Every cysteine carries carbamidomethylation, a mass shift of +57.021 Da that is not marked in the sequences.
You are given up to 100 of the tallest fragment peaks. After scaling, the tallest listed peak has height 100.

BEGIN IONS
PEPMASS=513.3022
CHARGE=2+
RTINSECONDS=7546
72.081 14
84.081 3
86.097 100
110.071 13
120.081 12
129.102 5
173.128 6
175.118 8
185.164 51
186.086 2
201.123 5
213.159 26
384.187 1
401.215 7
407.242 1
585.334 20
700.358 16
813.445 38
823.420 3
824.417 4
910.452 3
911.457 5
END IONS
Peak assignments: 175.118 -> y1+, 401.215 -> y3+, 585.334 -> y5+, 700.358 -> y6+, 813.445 -> y7+, 213.159 -> b2+, 384.187 -> y3-NH3+, 185.164 -> a2+, 72.081 -> imm. V, 86.097 -> imm. L/I
Putative peptide: IVLDALPER
Reliability: high, 99%
PTMs: none
Calculated mass: 1024.5917 Da
Intensity explained: 82%
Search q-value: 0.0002
Measured neutral mass: 1024.590 Da

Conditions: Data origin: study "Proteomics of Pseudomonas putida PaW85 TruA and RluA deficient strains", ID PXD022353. The sample derives from Pseudomonas putida KT2440. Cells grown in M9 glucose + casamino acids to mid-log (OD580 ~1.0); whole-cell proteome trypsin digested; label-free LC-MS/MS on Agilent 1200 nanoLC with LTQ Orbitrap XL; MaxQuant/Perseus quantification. Recorded for this sample: strain: PaW85 (KT2440 isogenic); material: whole cells; genotype: wild type; medium: M9 glucose + casamino acids; time: mid-log phase. Protease used: trypsin. MS instrument: LTQ Orbitrap XL.